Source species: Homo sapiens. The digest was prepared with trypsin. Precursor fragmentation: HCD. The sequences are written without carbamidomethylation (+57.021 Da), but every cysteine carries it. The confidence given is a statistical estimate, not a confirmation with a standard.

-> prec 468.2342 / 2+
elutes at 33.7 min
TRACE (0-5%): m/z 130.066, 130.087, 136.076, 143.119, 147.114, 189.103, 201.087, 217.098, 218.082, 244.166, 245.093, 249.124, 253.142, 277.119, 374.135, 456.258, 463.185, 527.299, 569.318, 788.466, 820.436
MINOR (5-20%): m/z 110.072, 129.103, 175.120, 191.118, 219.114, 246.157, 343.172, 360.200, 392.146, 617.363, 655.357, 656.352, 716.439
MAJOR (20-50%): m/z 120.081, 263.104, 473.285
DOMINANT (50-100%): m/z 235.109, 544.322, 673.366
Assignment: N[Deamidated]FEALNAR
ID confidence: 99%
Modified residues: deamidation on N1
Precursor error: +3.2 ppm
Matched intensity: 84%
Bonds covered: 7 of 7
Protein match: Chromodomain-helicase-DNA-binding protein 4 (CHD4, Q14839)
Neutral mass: 934.454 Da
Marked peaks:
  120.081 Imm-F
  175.120 y1
  201.087 int EA
  235.109 a2
  245.093 b2-H2O
  246.157 y2
  249.124 int FE-CO
  263.104 b2
  277.119 int FE
  343.172 y3-NH3
  360.200 y3
  374.135 b3-H2O
  392.146 b3
  456.258 y4-NH3
  463.185 b4
  473.285 y4
  527.299 y5-NH3
  544.322 y5
  655.357 y6-H2O
  673.366 y6
  820.436 y7